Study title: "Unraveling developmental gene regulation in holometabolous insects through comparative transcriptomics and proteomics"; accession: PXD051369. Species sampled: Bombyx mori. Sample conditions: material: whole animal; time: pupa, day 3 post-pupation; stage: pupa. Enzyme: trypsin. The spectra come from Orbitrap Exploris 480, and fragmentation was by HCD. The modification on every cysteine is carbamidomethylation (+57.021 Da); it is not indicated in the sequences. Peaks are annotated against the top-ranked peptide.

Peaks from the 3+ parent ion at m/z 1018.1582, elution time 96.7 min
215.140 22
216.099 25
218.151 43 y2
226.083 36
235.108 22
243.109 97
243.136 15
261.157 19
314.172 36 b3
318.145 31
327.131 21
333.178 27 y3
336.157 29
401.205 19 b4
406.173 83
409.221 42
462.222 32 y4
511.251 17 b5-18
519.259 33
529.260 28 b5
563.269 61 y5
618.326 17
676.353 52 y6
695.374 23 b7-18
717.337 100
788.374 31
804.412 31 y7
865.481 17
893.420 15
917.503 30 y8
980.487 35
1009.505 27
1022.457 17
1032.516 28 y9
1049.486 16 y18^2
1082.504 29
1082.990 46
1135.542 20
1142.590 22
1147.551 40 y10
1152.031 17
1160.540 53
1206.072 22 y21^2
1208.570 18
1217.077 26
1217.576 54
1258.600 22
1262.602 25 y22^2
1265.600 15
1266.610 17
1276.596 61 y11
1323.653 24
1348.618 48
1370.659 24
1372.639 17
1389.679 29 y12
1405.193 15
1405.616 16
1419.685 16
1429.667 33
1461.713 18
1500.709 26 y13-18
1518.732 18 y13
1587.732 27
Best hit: ALESQLAELHAQNEEIEDDLQLTEDAK
Estimated probability: 0.99
Modifications: none | Calculated mass: 3051.4520 Da | Precursor error: +0.2 ppm | Backbone bonds with an ion: 17 of 26 | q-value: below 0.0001 | Order taken from the database: A1-E3, A7-L9, H10-E14, A26-K27